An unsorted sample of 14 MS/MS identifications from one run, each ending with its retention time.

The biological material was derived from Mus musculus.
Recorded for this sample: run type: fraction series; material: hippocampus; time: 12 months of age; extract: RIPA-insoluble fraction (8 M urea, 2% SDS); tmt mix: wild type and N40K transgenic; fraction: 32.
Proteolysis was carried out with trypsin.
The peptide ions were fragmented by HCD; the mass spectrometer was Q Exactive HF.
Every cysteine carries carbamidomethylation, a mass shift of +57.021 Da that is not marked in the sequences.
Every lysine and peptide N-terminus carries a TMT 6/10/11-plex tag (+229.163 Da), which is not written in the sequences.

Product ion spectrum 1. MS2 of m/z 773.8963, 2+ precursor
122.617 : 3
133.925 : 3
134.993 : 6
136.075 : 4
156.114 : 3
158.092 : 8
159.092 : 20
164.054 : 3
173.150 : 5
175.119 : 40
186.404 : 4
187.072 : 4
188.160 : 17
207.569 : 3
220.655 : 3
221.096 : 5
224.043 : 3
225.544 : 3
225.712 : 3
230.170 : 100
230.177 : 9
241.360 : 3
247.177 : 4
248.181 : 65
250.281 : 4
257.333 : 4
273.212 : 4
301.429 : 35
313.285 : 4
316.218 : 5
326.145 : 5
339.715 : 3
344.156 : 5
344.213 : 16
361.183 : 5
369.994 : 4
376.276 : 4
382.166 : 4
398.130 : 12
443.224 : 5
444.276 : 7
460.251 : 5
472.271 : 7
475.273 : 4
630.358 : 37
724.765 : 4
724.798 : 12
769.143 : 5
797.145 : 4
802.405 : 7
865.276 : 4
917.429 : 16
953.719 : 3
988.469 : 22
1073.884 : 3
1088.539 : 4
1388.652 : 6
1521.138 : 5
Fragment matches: [(175.119, "y(1)"), (361.183, "y(3)"), (460.251, "y(4)"), (630.358, "y(6)"), (344.213, "b(1)"), (472.271, "b(2)"), (802.405, "b(5)"), (917.429, "b(6)"), (988.469, "b(7)"), (158.092, "y(1)-NH3"), (344.156, "y(3)-NH3"), (443.224, "y(4)-NH3"), (316.218, "a(1)"), (444.276, "a(2)"), (159.092, "W immonium"), (230.170, "tag ion")]
Proposed sequence: NQSWGDAVVGER
Est. probability: 99%
Eluted at 37.7 min

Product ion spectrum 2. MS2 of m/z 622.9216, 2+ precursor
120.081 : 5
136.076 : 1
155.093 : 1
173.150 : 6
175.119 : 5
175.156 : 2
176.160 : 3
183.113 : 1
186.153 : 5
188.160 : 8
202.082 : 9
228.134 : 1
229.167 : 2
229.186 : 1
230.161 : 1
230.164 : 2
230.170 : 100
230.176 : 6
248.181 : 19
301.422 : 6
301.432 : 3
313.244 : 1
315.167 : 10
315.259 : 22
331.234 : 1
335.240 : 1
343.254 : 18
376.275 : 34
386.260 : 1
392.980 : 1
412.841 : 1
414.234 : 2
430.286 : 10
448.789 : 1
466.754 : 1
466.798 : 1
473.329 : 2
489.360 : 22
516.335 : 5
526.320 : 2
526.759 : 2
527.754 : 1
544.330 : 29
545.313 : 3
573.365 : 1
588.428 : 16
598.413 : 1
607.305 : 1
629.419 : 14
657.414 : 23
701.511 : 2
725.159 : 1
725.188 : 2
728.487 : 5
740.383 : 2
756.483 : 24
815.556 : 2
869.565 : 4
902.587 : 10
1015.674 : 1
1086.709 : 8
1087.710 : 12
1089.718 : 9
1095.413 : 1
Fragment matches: [(376.275, "y(1)"), (489.360, "y(2)"), (588.428, "y(3)"), (701.511, "y(4)"), (815.556, "y(5)"), (902.587, "y(6)"), (343.254, "b(1)"), (430.286, "b(2)"), (544.330, "b(3)"), (657.414, "b(4)"), (756.483, "b(5)"), (869.565, "b(6)"), (526.320, "b(3)-H2O"), (315.259, "a(1)"), (516.335, "a(3)"), (629.419, "a(4)"), (728.487, "a(5)"), (202.082, "internal SN"), (228.134, "internal NI"), (315.167, "internal SNI"), (414.234, "internal SNIV"), (230.170, "tag ion")]
Proposed sequence: ISNIVIK
Est. probability: 99%
Eluted at 61.5 min

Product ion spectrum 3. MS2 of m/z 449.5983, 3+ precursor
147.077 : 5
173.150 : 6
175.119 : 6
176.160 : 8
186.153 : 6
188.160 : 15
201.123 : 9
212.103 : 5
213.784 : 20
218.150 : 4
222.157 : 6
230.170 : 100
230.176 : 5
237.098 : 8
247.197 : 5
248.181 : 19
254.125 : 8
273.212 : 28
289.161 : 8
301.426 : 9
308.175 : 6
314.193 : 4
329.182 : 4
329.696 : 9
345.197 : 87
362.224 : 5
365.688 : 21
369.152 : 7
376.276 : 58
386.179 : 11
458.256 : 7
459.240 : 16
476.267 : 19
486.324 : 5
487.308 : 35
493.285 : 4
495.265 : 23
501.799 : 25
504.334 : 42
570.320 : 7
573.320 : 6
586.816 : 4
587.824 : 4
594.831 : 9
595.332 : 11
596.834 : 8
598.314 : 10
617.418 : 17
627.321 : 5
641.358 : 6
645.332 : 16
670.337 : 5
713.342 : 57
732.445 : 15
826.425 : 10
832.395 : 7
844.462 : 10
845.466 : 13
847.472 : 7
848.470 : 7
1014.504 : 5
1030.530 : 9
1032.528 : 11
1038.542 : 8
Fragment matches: [(376.276, "y(1)"), (504.334, "y(2)"), (617.418, "y(3)"), (732.445, "y(4)"), (501.799, "y(6)++"), (345.197, "b(1)"), (459.240, "b(2)"), (308.175, "b(3)++"), (365.688, "b(4)++"), (486.324, "y(2)-H2O"), (487.308, "y(2)-NH3"), (493.285, "y(6)-NH3++"), (598.314, "b(3)-NH3"), (713.342, "b(4)-NH3"), (826.425, "b(5)-NH3"), (386.179, "internal NRD"), (230.170, "tag ion")]
Proposed sequence: DNRDLQK
Est. probability: 99%
Eluted at 20.1 min

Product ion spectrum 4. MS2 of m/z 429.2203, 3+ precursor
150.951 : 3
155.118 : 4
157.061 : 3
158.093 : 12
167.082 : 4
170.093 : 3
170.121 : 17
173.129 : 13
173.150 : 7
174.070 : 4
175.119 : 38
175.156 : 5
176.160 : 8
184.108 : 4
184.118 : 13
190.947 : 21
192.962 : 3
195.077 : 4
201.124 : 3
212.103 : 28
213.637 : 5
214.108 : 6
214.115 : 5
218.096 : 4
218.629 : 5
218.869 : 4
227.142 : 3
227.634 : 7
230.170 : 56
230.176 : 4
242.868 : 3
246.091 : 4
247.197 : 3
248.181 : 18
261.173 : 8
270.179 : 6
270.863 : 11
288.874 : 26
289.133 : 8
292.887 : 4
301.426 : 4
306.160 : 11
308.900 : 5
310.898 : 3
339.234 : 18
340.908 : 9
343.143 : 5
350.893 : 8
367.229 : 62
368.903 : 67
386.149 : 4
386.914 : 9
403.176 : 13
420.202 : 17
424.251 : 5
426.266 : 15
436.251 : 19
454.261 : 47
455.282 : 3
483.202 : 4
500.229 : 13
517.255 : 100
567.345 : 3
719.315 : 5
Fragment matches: [(175.119, "y(1)"), (306.160, "y(2)"), (420.202, "y(3)"), (517.255, "y(4)"), (719.315, "y(6)"), (367.229, "b(1)"), (184.118, "b(1)++"), (454.261, "b(2)"), (227.634, "b(2)++"), (567.345, "b(3)"), (158.093, "y(1)-NH3"), (289.133, "y(2)-NH3"), (403.176, "y(3)-NH3"), (500.229, "y(4)-NH3"), (436.251, "b(2)-H2O"), (218.629, "b(2)-H2O++"), (339.234, "a(1)"), (426.266, "a(2)"), (173.129, "internal SL-CO"), (184.108, "internal PN-CO"), (201.124, "internal SL"), (212.103, "internal PN"), (218.096, "internal NM-CO"), (246.091, "internal NM"), (343.143, "internal PNM"), (230.170, "tag ion")]
Proposed sequence: HSLSDPNMR
Est. probability: 90%
Eluted at 19.8 min

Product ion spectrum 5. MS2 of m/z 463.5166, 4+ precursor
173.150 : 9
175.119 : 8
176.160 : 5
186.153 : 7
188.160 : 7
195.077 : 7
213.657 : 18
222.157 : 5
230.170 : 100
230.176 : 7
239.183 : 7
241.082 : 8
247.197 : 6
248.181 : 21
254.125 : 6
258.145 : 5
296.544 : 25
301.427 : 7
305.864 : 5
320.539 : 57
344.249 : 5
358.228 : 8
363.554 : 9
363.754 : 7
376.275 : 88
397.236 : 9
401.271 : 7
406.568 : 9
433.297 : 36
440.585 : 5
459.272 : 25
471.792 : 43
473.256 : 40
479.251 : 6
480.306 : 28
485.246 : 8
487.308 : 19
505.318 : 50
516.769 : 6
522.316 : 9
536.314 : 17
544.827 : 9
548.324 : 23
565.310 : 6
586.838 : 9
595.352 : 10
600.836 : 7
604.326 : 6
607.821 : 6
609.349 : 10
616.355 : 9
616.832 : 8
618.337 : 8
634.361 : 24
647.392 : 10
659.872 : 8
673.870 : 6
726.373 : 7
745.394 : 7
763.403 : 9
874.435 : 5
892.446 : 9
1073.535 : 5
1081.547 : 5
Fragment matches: [(376.275, "y(1)"), (505.318, "y(2)"), (634.361, "y(3)"), (763.403, "y(4)"), (892.446, "y(5)"), (480.306, "b(4)++"), (320.539, "b(4)+++"), (544.827, "b(5)++"), (363.554, "b(5)+++"), (609.349, "b(6)++"), (406.568, "b(6)+++"), (673.870, "b(7)++"), (487.308, "y(2)-H2O"), (616.355, "y(3)-H2O"), (745.394, "y(4)-H2O"), (874.435, "y(5)-H2O"), (363.754, "b(2)-NH3++"), (471.792, "b(4)-NH3++"), (536.314, "b(5)-NH3++"), (600.836, "b(6)-NH3++"), (230.170, "tag ion")]
Proposed sequence: RKTDEEEEK
Est. probability: 99%
Eluted at 18.7 min

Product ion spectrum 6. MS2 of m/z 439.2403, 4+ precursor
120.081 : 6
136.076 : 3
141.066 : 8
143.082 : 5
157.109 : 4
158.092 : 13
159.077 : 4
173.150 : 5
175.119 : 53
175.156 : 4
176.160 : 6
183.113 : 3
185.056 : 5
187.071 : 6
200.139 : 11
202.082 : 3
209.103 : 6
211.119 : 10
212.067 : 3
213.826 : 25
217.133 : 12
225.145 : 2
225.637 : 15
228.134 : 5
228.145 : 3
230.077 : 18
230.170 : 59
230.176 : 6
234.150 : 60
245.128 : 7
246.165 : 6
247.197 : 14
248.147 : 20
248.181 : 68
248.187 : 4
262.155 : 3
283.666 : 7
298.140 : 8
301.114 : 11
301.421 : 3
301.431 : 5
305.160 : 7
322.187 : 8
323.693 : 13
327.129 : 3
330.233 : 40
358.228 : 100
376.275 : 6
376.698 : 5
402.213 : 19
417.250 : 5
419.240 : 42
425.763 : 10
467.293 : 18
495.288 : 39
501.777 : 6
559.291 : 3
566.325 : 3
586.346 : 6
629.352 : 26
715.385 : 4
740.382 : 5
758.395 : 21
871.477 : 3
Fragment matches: [(175.119, "y(1)"), (322.187, "y(2)"), (419.240, "y(3)"), (323.693, "y(5)++"), (501.777, "y(8)++"), (559.291, "y(9)++"), (358.228, "b(1)"), (495.288, "b(2)"), (248.147, "b(2)++"), (566.325, "b(3)"), (283.666, "b(3)++"), (376.698, "b(5)++"), (157.109, "y(1)-H2O"), (158.092, "y(1)-NH3"), (305.160, "y(2)-NH3"), (402.213, "y(3)-NH3"), (629.352, "y(5)-NH3"), (758.395, "y(6)-NH3"), (871.477, "y(7)-NH3"), (330.233, "a(1)"), (467.293, "a(2)"), (143.082, "internal AA"), (159.077, "internal AD-CO"), (187.071, "internal AD"), (200.139, "internal NL-CO"), (202.082, "internal DN-CO"), (209.103, "internal HA"), (217.133, "internal PF-CO"), (228.134, "internal NL"), (228.145, "internal AR"), (230.077, "internal DN"), (245.128, "internal PF"), (301.114, "internal ADN"), (120.081, "F immonium"), (230.170, "tag ion")]
Proposed sequence: QHAADNLEARPFR
Est. probability: 99%
Eluted at 25.5 min

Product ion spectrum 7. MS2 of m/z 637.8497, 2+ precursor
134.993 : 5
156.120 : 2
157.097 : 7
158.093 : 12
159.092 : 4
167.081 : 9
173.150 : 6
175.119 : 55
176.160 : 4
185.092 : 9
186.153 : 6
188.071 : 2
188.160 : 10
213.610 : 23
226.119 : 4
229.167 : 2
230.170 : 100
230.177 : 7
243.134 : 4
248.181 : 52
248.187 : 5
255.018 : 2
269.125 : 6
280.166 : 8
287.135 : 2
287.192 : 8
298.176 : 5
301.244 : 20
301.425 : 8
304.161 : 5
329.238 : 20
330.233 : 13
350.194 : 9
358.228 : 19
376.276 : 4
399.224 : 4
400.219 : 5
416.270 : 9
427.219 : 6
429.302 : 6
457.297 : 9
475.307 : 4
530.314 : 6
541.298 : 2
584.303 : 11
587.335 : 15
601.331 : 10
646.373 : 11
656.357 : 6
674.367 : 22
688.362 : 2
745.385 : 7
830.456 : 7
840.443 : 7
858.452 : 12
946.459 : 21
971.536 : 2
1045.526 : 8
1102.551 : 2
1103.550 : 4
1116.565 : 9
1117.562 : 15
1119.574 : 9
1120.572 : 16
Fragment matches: [(175.119, "y(1)"), (304.161, "y(2)"), (601.331, "y(5)"), (688.362, "y(6)"), (745.385, "y(7)"), (946.459, "y(9)"), (329.238, "b(1)"), (416.270, "b(2)"), (530.314, "b(3)"), (587.335, "b(4)"), (674.367, "b(5)"), (858.452, "b(7)"), (971.536, "b(8)"), (158.093, "y(1)-NH3"), (287.135, "y(2)-NH3"), (400.219, "y(3)-NH3"), (584.303, "y(5)-NH3"), (656.357, "b(5)-H2O"), (840.443, "b(7)-H2O"), (301.244, "a(1)"), (646.373, "a(5)"), (830.456, "a(7)"), (280.166, "internal PSL-H2O"), (298.176, "internal PSL"), (427.219, "internal PSLE"), (230.170, "tag ion")]
Proposed sequence: VSNGSPSLER
Est. probability: 99%
Eluted at 24.4 min

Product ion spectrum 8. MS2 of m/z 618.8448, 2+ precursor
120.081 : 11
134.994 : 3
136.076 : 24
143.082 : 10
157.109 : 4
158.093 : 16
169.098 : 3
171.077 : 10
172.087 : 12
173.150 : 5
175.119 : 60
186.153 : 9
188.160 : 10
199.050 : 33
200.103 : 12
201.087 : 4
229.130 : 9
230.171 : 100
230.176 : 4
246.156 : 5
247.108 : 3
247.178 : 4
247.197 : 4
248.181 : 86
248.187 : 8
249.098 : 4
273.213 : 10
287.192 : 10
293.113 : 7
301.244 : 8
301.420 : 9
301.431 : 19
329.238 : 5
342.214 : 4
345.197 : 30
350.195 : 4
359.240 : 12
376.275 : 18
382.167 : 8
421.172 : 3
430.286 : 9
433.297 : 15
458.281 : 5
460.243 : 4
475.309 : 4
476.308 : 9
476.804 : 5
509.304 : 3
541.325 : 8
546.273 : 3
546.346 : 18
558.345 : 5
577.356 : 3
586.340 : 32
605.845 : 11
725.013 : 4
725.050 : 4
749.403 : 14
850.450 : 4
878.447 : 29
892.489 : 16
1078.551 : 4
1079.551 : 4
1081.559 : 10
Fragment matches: [(175.119, "y(1)"), (246.156, "y(2)"), (359.240, "y(3)"), (892.489, "y(7)"), (345.197, "b(1)"), (458.281, "b(2)"), (586.340, "b(3)"), (749.403, "b(4)"), (878.447, "b(5)"), (157.109, "y(1)-H2O"), (158.093, "y(1)-NH3"), (229.130, "y(2)-NH3"), (342.214, "y(3)-NH3"), (430.286, "a(2)"), (558.345, "a(3)"), (850.450, "a(5)"), (421.172, "internal QYE"), (136.076, "Y immonium"), (230.171, "tag ion")]
Proposed sequence: DLQYELAR
Est. probability: 99%
Eluted at 41.1 min

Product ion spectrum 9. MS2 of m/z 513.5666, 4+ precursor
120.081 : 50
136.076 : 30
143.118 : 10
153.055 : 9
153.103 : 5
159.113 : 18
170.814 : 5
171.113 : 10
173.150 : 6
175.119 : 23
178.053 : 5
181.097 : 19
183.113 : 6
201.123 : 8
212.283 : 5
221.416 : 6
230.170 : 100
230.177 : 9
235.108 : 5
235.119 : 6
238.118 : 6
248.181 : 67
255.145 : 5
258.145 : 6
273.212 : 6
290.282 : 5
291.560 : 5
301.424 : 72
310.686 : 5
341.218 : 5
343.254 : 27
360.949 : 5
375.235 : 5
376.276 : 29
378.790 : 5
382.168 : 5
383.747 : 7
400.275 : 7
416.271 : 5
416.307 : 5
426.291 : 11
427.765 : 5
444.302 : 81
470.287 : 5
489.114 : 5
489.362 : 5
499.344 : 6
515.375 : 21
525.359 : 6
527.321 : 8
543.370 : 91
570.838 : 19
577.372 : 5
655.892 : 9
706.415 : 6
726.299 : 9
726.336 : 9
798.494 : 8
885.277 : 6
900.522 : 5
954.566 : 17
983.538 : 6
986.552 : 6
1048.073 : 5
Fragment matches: [(175.119, "y(1)"), (383.747, "y(4)++"), (954.566, "y(6)"), (527.321, "y(7)++"), (570.838, "y(8)++"), (655.892, "y(10)++"), (706.415, "y(11)++"), (343.254, "b(1)"), (444.302, "b(2)"), (543.370, "b(3)"), (798.494, "b(6)"), (375.235, "y(4)-NH3++"), (426.291, "b(2)-H2O"), (525.359, "b(3)-H2O"), (416.307, "a(2)"), (515.375, "a(3)"), (258.145, "internal GLS"), (230.170, "tag ion")]
Proposed sequence: LTVPTGLSVTSPHKR
Est. probability: 99%
Eluted at 51.9 min

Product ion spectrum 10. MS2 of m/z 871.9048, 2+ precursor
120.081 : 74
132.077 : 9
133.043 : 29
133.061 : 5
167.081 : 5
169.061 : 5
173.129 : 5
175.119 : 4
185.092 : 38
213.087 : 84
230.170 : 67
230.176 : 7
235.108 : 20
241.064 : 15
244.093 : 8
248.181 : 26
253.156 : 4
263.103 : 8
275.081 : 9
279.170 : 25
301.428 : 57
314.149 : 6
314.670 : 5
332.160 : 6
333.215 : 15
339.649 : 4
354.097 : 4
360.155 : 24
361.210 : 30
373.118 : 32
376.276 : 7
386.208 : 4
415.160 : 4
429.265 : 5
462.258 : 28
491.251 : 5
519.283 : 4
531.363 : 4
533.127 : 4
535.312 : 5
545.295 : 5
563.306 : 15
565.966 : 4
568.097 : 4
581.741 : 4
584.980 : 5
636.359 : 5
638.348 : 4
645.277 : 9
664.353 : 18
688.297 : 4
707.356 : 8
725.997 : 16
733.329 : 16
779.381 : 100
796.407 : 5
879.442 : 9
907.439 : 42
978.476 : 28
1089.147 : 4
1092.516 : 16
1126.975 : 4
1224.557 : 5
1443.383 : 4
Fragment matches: [(279.170, "y(2)"), (491.251, "y(4)"), (361.210, "b(1)"), (462.258, "b(2)"), (563.306, "b(3)"), (664.353, "b(4)"), (779.381, "b(5)"), (907.439, "b(6)"), (978.476, "b(7)"), (1092.516, "b(8)"), (545.295, "b(3)-H2O"), (333.215, "a(1)"), (535.312, "a(3)"), (636.359, "a(4)"), (879.442, "a(6)"), (360.155, "internal PDF"), (373.118, "internal CPD"), (120.081, "F immonium"), (133.043, "C(cam) immonium"), (230.170, "tag ion")]
Proposed sequence: MTTTDQANCPDFL
Est. probability: 99%
Eluted at 64.4 min

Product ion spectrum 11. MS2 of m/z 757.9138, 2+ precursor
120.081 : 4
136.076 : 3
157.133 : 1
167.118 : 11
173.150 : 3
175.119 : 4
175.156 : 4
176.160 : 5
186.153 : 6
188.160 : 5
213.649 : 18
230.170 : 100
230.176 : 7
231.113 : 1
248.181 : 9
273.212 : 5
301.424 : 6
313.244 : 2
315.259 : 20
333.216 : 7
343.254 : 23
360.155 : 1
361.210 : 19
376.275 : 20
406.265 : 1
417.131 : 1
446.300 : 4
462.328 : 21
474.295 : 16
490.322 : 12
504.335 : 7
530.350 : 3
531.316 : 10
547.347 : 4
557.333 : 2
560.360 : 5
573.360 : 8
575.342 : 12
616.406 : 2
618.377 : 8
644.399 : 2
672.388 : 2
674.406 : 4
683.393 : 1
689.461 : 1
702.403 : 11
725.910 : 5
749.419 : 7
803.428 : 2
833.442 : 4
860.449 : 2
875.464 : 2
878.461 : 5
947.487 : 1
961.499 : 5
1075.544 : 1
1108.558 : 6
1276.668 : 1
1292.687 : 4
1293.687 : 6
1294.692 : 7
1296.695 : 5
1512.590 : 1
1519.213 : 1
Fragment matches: [(376.275, "y(1)"), (504.335, "y(2)"), (618.377, "y(3)"), (749.419, "y(4)"), (878.461, "y(5)"), (343.254, "b(1)"), (490.322, "b(2)"), (860.449, "y(5)-H2O"), (961.499, "y(6)-CH4SO"), (573.360, "b(3)-CH4SO"), (702.403, "b(4)-CH4SO"), (833.442, "b(5)-CH4SO"), (947.487, "b(6)-CH4SO"), (1075.544, "b(7)-CH4SO"), (315.259, "a(1)"), (462.328, "a(2)"), (725.910, "precursor-CH4SO++"), (120.081, "F immonium"), (230.170, "tag ion")]
Proposed sequence: LFM(ox)EMNQK
Est. probability: 99%
Eluted at 52.9 min

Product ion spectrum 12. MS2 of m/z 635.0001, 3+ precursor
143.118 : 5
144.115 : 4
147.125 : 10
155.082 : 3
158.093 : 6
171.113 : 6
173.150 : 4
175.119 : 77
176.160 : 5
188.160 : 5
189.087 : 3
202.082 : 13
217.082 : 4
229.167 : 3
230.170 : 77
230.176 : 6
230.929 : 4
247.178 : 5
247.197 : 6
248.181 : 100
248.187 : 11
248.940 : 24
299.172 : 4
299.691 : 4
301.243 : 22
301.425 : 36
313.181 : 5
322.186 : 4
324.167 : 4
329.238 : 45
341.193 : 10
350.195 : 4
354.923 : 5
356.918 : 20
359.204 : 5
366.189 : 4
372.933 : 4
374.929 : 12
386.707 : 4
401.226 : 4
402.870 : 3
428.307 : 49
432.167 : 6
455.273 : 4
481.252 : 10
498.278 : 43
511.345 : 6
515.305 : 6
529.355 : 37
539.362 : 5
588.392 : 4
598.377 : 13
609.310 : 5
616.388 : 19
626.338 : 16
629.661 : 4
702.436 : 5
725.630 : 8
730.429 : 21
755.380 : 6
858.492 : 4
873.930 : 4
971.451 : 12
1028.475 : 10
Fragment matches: [(175.119, "y(1)"), (515.305, "y(4)"), (322.186, "y(5)++"), (386.707, "y(6)++"), (329.238, "b(1)"), (428.307, "b(2)"), (529.355, "b(3)"), (616.388, "b(4)"), (730.429, "b(5)"), (858.492, "b(6)"), (158.093, "y(1)-NH3"), (401.226, "y(3)-NH3"), (498.278, "y(4)-NH3"), (626.338, "y(5)-NH3"), (313.181, "y(5)-H2O++"), (755.380, "y(6)-NH3"), (971.451, "y(8)-NH3"), (1028.475, "y(9)-NH3"), (511.345, "b(3)-H2O"), (598.377, "b(4)-H2O"), (301.243, "a(1)"), (588.392, "a(4)"), (702.436, "a(5)"), (189.087, "internal TS"), (202.082, "internal SN"), (217.082, "internal SE"), (341.193, "internal PSR"), (230.170, "tag ion")]
Proposed sequence: VVTSNQGSEEQPSRR
Est. probability: 99%
Eluted at 18.7 min

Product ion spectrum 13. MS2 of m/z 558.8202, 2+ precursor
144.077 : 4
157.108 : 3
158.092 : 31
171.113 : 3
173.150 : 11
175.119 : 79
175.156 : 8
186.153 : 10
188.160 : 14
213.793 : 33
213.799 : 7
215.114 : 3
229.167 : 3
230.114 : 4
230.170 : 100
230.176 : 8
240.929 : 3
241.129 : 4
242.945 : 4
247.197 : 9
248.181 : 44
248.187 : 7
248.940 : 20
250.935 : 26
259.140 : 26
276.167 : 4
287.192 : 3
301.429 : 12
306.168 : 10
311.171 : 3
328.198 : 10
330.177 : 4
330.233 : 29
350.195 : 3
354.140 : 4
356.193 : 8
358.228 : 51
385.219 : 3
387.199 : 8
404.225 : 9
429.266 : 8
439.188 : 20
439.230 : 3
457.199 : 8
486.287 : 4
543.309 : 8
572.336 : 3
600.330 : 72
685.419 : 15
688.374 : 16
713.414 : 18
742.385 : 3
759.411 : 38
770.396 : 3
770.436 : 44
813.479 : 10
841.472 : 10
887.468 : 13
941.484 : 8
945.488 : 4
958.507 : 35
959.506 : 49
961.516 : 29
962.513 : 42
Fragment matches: [(175.119, "y(1)"), (276.167, "y(2)"), (404.225, "y(4)"), (688.374, "y(8)"), (759.411, "y(9)"), (358.228, "b(1)"), (429.266, "b(2)"), (486.287, "b(3)"), (543.309, "b(4)"), (600.330, "b(5)"), (713.414, "b(6)"), (770.436, "b(7)"), (841.472, "b(8)"), (157.108, "y(1)-H2O"), (158.092, "y(1)-NH3"), (259.140, "y(2)-NH3"), (330.177, "y(3)-NH3"), (387.199, "y(4)-NH3"), (742.385, "y(9)-NH3"), (330.233, "a(1)"), (572.336, "a(5)"), (685.419, "a(6)"), (813.479, "a(8)"), (171.113, "internal GL"), (230.114, "internal GAT"), (230.170, "tag ion")]
Proposed sequence: QAGGGLGATR
Est. probability: 99%
Eluted at 18.4 min

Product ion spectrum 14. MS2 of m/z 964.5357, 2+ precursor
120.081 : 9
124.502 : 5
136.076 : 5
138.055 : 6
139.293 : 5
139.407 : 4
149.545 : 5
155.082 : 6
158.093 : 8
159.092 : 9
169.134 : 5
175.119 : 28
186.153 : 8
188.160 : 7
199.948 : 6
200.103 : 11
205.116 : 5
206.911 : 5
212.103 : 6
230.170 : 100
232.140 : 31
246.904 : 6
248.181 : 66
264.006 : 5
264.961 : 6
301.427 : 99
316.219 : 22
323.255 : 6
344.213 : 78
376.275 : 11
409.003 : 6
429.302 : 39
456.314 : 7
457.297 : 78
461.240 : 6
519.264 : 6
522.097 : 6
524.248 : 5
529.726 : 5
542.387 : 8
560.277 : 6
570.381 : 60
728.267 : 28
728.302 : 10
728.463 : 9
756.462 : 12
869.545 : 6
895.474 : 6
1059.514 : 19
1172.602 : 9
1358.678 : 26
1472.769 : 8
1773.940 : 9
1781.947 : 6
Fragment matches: [(175.119, "y(1)"), (232.140, "y(2)"), (560.277, "y(5)"), (1059.514, "y(10)"), (1172.602, "y(11)"), (1358.678, "y(12)"), (344.213, "b(1)"), (457.297, "b(2)"), (570.381, "b(3)"), (756.462, "b(4)"), (869.545, "b(5)"), (158.093, "y(1)-NH3"), (316.219, "a(1)"), (429.302, "a(2)"), (542.387, "a(3)"), (728.463, "a(4)"), (200.103, "internal AQ"), (159.092, "W immonium"), (230.170, "tag ion")]
Proposed sequence: NLLWINSVAQQAEGR
Est. probability: 99%
Eluted at 90.1 min